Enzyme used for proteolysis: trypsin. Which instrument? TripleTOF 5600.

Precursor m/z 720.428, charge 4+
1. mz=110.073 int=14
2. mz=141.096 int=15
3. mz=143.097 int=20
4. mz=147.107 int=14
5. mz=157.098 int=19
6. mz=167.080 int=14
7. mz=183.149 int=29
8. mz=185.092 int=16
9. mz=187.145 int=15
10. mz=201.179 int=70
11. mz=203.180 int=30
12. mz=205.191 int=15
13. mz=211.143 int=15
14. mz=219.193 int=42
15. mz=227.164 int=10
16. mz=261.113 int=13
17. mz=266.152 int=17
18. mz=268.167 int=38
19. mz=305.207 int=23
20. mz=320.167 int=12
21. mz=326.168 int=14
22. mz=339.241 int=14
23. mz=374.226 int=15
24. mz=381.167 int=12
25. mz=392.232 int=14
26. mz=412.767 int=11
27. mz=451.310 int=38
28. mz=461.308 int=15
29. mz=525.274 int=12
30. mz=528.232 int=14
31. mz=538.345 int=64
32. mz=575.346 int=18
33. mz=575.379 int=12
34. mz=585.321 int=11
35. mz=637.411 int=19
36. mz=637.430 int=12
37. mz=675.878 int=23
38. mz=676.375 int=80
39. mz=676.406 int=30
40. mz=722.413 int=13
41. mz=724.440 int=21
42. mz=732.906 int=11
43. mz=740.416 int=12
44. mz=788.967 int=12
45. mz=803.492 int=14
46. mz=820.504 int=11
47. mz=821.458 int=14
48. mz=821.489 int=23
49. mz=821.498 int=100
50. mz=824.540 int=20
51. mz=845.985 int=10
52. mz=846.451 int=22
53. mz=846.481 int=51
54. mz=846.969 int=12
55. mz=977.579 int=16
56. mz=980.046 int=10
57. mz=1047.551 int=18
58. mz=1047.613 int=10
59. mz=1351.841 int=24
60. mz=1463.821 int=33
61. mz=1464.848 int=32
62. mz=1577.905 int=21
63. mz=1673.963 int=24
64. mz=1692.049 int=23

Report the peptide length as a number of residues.
Its length is 19 residues.

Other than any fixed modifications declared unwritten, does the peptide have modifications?
Yes (an iTRAQ 8-plex tag on the N-terminus, an iTRAQ 8-plex tag on K2 and an iTRAQ 8-plex tag on K19).

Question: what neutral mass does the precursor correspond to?
2877.683 Da, obtained as 4 × (m/z − 1.00728).

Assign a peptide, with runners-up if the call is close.
[iTRAQ8plex]-SK[iTRAQ8plex]PLDSDILNPLGVPSVSK[iTRAQ8plex], 99%

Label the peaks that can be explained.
{"821.498": "y5", "676.375": "b7(2+)", "538.345": "y2", "846.481": "b10(2+)", "451.310": "y1", "1464.848": "b8", "1673.963": "b10-H2O", "305.207": "cleaved tag", "724.440": "y4", "1577.905": "b9", "824.540": "b2", "637.411": "y3", "575.346": "b5(2+)", "977.579": "y7", "461.308": "b3(2+)", "803.492": "y5-H2O", "392.232": "b1", "326.168": "int. PLD", "412.767": "b2(2+)", "732.906": "b8(2+)", "980.046": "b13(2+)"}

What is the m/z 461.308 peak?
mz=461.308; ion=b3(2+); description=the first 3 residues (SKP), charge 2+

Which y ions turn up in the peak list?
y1, y2, y3, y4, y5 and y7.

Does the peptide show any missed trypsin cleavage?
None.